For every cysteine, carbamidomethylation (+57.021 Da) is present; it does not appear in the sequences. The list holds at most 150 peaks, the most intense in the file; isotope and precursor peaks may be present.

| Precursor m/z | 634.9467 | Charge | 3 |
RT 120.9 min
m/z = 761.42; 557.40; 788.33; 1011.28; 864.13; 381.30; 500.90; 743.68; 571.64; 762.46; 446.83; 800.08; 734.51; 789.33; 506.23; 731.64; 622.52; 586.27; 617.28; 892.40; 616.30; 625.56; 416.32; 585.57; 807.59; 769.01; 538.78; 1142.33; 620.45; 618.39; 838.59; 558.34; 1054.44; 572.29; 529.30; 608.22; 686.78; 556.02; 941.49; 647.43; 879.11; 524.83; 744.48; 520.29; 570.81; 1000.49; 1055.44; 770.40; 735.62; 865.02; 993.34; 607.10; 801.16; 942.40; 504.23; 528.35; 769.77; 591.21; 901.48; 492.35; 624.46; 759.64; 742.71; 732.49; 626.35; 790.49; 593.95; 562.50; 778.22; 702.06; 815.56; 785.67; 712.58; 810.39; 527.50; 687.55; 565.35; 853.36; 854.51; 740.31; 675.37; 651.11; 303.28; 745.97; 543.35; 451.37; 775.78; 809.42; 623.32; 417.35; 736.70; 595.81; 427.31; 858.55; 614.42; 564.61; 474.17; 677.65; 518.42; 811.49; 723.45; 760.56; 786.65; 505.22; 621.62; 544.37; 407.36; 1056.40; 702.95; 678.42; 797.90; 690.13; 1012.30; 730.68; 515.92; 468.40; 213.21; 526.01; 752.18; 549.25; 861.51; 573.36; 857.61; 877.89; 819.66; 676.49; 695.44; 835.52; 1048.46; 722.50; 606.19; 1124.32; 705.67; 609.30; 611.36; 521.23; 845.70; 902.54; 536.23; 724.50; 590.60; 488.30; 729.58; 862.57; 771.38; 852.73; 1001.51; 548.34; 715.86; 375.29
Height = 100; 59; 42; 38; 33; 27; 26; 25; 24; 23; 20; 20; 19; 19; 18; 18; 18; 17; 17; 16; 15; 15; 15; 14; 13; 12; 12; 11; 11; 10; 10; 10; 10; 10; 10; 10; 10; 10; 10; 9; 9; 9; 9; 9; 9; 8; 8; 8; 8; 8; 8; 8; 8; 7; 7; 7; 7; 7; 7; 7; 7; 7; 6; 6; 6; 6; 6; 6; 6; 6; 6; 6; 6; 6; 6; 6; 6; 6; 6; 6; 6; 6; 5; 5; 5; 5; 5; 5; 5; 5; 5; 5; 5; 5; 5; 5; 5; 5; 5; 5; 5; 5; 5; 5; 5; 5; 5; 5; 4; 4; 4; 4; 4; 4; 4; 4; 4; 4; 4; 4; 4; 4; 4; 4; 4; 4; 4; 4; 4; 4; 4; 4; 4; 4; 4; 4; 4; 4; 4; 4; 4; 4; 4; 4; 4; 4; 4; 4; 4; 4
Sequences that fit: not identified
Precursor neutral mass: 1901.818 Da

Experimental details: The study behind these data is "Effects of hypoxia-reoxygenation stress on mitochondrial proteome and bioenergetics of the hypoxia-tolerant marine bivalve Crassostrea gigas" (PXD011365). The specimen is from Magallana gigas. Sample details: material: gill mitochondria; extract: phosphoprotein-enriched mitochondrial proteins. Digestion: trypsin. The fragments were produced by CID. Fragment tolerance: 0.5 m/z.